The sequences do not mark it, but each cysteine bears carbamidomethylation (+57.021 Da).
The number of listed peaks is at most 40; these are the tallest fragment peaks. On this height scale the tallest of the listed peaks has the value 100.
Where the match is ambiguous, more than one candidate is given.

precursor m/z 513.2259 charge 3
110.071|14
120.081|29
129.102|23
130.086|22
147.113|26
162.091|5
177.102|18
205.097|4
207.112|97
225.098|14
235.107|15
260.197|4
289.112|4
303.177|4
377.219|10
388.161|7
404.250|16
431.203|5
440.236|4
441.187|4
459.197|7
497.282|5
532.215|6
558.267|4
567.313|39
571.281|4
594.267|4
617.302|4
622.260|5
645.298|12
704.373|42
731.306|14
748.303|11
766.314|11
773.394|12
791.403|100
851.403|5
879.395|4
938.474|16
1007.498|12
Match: GFSNSSNLCMHQR, 0.90
Formula: C61H96N22O21S2 | Monoisotopic mass: 1536.6562 Da | Explained intensity: 15% | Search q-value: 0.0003 | Precursor neutral mass: 1536.656 Da | Order taken from the database: G1-F2, S3-L8, Q12-R13
Labelled peaks:
110.071|14 [imm(H)]
120.081|29 [imm(F)]
129.102|23 [?]
130.086|22 [?]
147.113|26 [?]
162.091|5 [?]
177.102|18 [a2]
205.097|4 [b2]
207.112|97 [?]
225.098|14 [?]
235.107|15 [?]
260.197|4 [?]
289.112|4 [?]
303.177|4 [y2]
377.219|10 [?]
388.161|7 [b4-18]
404.250|16 [?]
431.203|5 [?]
440.236|4 [y3]
441.187|4 [?]
459.197|7 [?]
497.282|5 [?]
532.215|6 [?]
558.267|4 [?]
567.313|39 [?]
571.281|4 [y4]
594.267|4 [?]
617.302|4 [?]
622.260|5 [?]
645.298|12 [?]
704.373|42 [?]
731.306|14 [y5]
748.303|11 [?]
766.314|11 [?]
773.394|12 [?]
791.403|100 [?]
851.403|5 [?]
879.395|4 [?]
938.474|16 [?]
1007.498|12 [?]

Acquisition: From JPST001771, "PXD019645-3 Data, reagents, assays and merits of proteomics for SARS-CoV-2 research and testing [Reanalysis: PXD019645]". The proteins had been digested by trypsin. Measurements were performed with Orbitrap Fusion Lumos as the instrument.